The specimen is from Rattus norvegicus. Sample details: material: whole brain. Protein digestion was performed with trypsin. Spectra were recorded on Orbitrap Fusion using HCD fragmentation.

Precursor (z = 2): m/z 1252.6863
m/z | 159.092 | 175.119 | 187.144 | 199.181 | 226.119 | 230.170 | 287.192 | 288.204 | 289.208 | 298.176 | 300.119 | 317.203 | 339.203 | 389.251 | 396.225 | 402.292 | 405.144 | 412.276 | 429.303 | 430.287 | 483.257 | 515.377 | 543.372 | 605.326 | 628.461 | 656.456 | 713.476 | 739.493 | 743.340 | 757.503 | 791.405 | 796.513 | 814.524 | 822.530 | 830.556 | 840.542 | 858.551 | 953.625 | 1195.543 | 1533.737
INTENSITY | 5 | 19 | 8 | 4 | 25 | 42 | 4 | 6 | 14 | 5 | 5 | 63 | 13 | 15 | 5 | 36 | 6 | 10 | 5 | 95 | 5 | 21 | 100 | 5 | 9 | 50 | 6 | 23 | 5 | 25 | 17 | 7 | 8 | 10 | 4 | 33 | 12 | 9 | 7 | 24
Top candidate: [TMT6plex]-SLLLTTIPQIGSMEWSETLR (very high, 99%)
Modifications: a TMT 6/10/11-plex tag on the N-terminus | Theoretical neutral mass: 2503.3559 Da | Matched intensity: 91% | Bond coverage: 13 of 19 | Organism: Rattus norvegicus | Precursor neutral mass: 2503.358 Da | Stretches of unproven order: P8-I10, G11-E14, S16-E17
Assignments:
imm(W): 159.092
y1: 175.119
internal-PQ: 226.119
cleaved tag: 230.170
y2: 288.204
a1: 289.208
b1: 317.203
internal-IPQ: 339.203
y3: 389.251
internal-PQIG: 396.225
a2: 402.292
internal-GSME: 405.144
b2-H2O: 412.276
b2: 430.287
internal-PQIGS: 483.257
a3: 515.377
b3: 543.372
y5: 605.326
a4: 628.461
b4: 656.456
b5-H2O: 739.493
b5: 757.503
y6: 791.405
a6: 830.556
b6-H2O: 840.542
b6: 858.551
b7-H2O: 953.625
y10: 1195.543
y13: 1533.737